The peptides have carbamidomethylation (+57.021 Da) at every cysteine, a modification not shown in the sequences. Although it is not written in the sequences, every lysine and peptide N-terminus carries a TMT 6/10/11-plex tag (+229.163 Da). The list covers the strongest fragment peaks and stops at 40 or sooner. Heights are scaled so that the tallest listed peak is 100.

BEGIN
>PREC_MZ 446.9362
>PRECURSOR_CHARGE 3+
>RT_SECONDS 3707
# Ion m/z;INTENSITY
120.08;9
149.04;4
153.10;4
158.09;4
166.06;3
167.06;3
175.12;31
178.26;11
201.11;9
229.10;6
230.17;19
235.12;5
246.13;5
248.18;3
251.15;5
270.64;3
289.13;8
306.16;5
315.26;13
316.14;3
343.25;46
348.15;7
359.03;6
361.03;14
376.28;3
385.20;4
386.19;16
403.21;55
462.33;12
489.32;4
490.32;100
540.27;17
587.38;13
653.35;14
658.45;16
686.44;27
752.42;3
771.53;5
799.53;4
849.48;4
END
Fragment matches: 175.12 y1; 306.16 y2; 403.21 y3; 540.27 y4; 270.64 y4²⁺; 653.35 y5; 752.42 y6; 849.48 y7; 343.25 b1; 490.32 b2; 587.38 b3; 686.44 b4; 799.53 b5; 158.09 y1-NH3; 289.13 y2-NH3; 385.20 y3-H2O; 386.19 y3-NH3; 315.26 a1; 462.33 a2; 658.45 a4; 771.53 a5; 201.11 internal PM-CO; 229.10 internal PM; 235.12 internal HP; 251.15 internal LH; 120.08 imm. F; 230.17 intact tag
Interpretation: LFPVLHPMR, high, 99%
Modifications: only the fixed ones; Molecular formula: C61[13C]4H104N15[15N]O12S; Monoisotopic mass: 1337.7845 Da; Precursor mass error: +1.7 ppm; Residues whose order the peaks leave open: none

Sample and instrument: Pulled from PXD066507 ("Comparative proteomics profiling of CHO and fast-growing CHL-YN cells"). Sample from Cricetulus griseus. The study compares the proteomes of antibody-producing Chinese hamster lung (CHL-YN) cells, antibody-producing CHO-K1 cells and Chinese hamster lung tissue. The aim is to find which features of the fast-growing CHL-YN host come from the tissue and which are unique to the cell line. Biological triplicates of each group were TMT10plex-labelled, pooled and fractionated into 24 fractions, so each run holds all groups. The sample: tmt channels: CHO-K1-IgG cells, CHL-YN-IgG cells, lung tissue (triplicates); fraction: 23. Digestion of the proteins employed trypsin. These are HCD spectra acquired on Orbitrap Fusion Lumos.